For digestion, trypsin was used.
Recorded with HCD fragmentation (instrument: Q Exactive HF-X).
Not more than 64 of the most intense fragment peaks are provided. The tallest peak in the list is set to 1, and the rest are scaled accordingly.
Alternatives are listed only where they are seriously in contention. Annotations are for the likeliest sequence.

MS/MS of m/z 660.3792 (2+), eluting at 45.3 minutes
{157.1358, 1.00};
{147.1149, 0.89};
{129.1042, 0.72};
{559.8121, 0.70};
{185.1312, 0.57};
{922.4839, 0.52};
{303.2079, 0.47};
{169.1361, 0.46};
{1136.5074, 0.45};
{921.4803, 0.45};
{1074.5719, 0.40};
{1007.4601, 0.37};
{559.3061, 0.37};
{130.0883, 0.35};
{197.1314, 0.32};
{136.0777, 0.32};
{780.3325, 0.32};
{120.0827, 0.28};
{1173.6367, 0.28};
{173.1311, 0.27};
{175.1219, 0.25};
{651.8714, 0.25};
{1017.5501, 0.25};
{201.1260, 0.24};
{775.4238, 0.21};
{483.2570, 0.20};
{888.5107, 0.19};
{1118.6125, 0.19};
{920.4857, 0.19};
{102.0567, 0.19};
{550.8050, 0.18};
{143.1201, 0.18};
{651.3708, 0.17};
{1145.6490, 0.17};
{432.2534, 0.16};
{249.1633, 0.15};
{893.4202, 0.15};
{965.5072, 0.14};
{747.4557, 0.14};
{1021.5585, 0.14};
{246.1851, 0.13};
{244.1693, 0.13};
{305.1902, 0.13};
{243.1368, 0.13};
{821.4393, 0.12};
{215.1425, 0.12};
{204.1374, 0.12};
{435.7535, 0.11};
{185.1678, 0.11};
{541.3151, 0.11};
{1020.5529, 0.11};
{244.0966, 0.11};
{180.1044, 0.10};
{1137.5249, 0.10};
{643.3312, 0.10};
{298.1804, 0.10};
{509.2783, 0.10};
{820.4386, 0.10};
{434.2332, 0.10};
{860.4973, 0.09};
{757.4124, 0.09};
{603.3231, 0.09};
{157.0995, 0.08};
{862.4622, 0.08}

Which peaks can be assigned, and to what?
102.0567 = E immonium, 120.0827 = F immonium, 129.1042 = y1-18, 130.0883 = y1-17, 147.1149 = y1, 246.1851 = y2, 303.2079 = y3, 432.2534 = y4, 435.7535 = b8-18^2+, 509.2783 = b9^2+, 541.3151 = b5, 651.3708 = parent-18^2+, 651.8714 = parent-17^2+, 757.4124 = b7-18, 775.4238 = b7, 888.5107 = b8, 1017.5501 = b9, 1074.5719 = b10, 1145.6490 = y11-18, 1173.6367 = b11

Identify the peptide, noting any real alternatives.
1. RALAEFSIEGVK (99%)

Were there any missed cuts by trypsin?
1: after R1.

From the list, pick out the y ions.
y1, y2, y3 and y4.